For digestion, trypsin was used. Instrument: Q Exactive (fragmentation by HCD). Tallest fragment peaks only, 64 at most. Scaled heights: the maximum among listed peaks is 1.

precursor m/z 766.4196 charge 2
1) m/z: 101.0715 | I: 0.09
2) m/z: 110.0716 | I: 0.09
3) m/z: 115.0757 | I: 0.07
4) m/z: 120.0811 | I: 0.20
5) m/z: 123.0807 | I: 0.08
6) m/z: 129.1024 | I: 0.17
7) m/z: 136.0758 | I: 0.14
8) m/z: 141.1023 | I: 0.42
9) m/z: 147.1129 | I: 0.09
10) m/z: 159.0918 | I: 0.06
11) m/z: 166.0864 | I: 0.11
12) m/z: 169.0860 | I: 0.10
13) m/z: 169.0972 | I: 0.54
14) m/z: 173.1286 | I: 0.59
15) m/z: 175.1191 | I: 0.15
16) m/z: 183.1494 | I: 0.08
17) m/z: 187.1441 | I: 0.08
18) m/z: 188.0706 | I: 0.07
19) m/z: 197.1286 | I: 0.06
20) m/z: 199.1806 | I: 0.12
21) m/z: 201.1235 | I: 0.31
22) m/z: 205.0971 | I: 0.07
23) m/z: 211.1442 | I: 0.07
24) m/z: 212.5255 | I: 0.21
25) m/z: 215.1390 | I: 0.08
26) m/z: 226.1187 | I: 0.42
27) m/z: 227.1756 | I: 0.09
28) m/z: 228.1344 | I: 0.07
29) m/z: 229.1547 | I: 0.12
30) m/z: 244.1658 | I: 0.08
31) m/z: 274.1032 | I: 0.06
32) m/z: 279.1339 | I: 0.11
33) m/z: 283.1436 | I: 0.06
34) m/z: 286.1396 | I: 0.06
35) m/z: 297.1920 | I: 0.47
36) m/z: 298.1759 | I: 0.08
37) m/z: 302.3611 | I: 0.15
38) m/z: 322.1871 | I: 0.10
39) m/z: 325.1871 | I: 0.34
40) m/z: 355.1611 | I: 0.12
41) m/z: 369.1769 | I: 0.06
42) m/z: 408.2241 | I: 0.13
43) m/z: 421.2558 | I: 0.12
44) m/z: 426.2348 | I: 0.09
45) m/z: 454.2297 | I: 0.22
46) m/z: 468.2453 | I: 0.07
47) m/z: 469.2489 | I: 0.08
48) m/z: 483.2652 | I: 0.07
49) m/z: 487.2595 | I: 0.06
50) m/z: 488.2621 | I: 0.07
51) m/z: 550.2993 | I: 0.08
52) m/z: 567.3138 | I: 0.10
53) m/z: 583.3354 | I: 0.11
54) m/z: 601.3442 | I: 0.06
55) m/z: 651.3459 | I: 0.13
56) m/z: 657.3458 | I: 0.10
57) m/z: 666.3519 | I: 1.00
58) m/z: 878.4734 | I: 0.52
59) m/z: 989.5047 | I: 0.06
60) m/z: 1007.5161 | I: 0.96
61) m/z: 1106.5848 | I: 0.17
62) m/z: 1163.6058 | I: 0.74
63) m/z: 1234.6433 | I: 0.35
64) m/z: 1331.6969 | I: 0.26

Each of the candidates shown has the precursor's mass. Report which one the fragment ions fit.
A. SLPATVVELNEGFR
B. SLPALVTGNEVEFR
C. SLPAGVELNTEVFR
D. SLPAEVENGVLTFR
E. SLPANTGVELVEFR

Pick C, SLPAGVELNTEVFR.

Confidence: 90%
Peak identities: y12++ (666.3519); y8+ (1007.5161); y10+ (1163.6058); a2+ (173.1286); int(PA) (169.0972); y7+ (878.4734); int(PAG) (226.1187); int(PA-CO) (141.1023); y11+ (1234.6433); int(PAGV) (325.1871); b2+ (201.1235); y12+ (1331.6969); int(PAGVE) (454.2297); F immonium (120.0811); y9+ (1106.5848); y1+ (175.1191); y5+ (651.3459); b5-H2O+ (408.2241); y3+ (421.2558); int(PAGVEL) (567.3138); y2+ (322.1871); y12-H2O++ (657.3458); b5+ (426.2348); int(LP-CO) (183.1494); b3+ (298.1759); y4+ (550.2993); int(LN) (228.1344); int(LP) (211.1442); int(GVE) (286.1396); y8-H2O+ (989.5047)